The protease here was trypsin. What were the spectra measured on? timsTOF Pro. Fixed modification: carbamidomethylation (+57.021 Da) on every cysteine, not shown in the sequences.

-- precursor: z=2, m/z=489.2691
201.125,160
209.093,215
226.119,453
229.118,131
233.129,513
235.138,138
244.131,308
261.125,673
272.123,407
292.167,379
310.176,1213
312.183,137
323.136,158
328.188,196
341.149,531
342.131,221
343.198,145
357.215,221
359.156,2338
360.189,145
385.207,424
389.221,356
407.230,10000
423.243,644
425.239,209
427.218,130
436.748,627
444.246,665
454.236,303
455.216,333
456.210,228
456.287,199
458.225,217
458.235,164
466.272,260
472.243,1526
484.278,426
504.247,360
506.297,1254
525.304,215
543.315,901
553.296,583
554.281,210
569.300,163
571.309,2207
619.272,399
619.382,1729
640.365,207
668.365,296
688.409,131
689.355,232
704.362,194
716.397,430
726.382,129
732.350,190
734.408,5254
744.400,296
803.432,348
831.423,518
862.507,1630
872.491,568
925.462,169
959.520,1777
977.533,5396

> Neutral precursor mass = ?
The neutral mass is 976.524 Da, from (m/z − 1.00728) × 2.

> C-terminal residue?
K = lysine.

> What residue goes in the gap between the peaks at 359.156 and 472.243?
A difference of 113.087 is observed; it matches leucine or isoleucine (L/I), residue mass 113.084.

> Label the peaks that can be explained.
310.18 y2, 407.23 y3, 506.30 y4, 619.38 y5, 734.41 y6, 862.51 y7, 244.13 b2, 359.16 b3, 472.24 b4, 571.31 b5, 668.37 b6, 831.42 b7, 292.17 y2-H2O, 389.22 y3-H2O, 716.40 y6-H2O, 423.24 y7-NH3++, 226.12 b2-H2O, 341.15 b3-H2O, 342.13 b3-NH3, 454.24 b4-H2O, 455.22 b4-NH3, 553.30 b5-H2O, 554.28 b5-NH3, 444.25 a4, 543.32 a5, 640.37 a6, 803.43 a7, 977.53 prec, 201.13 int(DL-CO), 229.12 int(DL), 233.13 int(PY-CO), 261.13 int(PY), 328.19 int(DLV), 357.22 int(KDL), 360.19 int(VPY), 425.24 int(DLVP)

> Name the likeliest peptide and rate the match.
DKDLVPYK [near certain, 99%]

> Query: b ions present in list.
b2, b3, b4, b5, b6 and b7.

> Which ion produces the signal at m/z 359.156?
The peak at m/z 359.156 is the ion b3, which here means the first 3 residues (DKD), charge 1+.